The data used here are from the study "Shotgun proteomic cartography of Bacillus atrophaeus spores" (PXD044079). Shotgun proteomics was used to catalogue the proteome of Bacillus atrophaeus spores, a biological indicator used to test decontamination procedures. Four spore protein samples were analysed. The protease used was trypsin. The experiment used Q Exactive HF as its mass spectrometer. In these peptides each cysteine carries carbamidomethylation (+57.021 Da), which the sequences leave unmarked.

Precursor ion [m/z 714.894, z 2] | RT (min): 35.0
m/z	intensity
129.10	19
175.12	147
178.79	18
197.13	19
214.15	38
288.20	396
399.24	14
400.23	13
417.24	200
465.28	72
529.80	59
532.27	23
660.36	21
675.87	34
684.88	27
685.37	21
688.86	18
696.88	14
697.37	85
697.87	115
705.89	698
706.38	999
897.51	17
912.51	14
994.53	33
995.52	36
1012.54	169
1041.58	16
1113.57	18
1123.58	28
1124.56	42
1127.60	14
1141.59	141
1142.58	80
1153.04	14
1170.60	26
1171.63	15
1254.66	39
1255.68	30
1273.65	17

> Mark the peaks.
175.12: y1 +R
288.20: y2 +L
417.24: y3 +E
532.27: y4 +D
660.36: y5 +K
465.28: y7++ +IR
529.80: y8++ +E
897.51: b7
1012.54: b8 +D
1141.59: b9 +E
1254.66: b10 +L
399.24: y3-H2O
400.23: y6-NH3++
912.51: y7-NH3
1041.58: y8-NH3
1170.60: y9-NH3
994.53: b8-H2O
995.52: b8-NH3
1123.58: b9-H2O
1124.56: b9-NH3
214.15: a2
705.89: precursor-H2O++
706.38: precursor-NH3++

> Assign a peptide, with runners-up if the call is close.
QIEEIRKDELR, probability 99%